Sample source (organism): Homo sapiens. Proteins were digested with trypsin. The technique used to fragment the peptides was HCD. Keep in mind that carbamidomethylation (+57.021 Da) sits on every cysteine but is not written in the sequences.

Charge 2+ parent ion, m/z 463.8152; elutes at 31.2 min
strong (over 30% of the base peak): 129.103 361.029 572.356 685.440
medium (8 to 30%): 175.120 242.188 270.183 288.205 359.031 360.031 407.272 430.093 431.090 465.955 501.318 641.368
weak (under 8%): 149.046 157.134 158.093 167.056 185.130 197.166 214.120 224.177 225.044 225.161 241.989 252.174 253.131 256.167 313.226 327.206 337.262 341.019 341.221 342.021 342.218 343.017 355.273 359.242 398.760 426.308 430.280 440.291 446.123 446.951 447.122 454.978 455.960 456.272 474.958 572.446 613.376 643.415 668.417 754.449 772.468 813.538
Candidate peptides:
- IKLAAALAR, probability 98%
Elemental formula: C42H79N13O10 | Calculated monoisotopic mass: 925.6073 Da | Error: +9.2 ppm | Matched intensity: 45% | Bond coverage: 7 of 8 | Protein match: Putative methyltransferase NSUN7 (NSUN7, Q8NE18) | Neutral mass: 925.616 Da | Residues whose order the peaks leave open: L7-A8
Peak assignments: 157.134 is int. LA-CO; 158.093 is y1-NH3; 175.120 is y1; 185.130 is int. LA; 214.120 is int. AAA; 224.177 is b2-H2O; 225.161 is b2-NH3; 242.188 is b2; 256.167 is int. LAA; 313.226 is int. KLA; 327.206 is int. LAAA; 337.262 is b3-H2O; 342.218 is y3-NH3; 355.273 is b3; 359.242 is y3; 398.760 is y8-NH3(2+); 407.272 is y8(2+); 426.308 is b4; 430.280 is y4; 501.318 is y5; 572.356 is y6; 668.417 is y7-NH3; 685.440 is y7; 813.538 is y8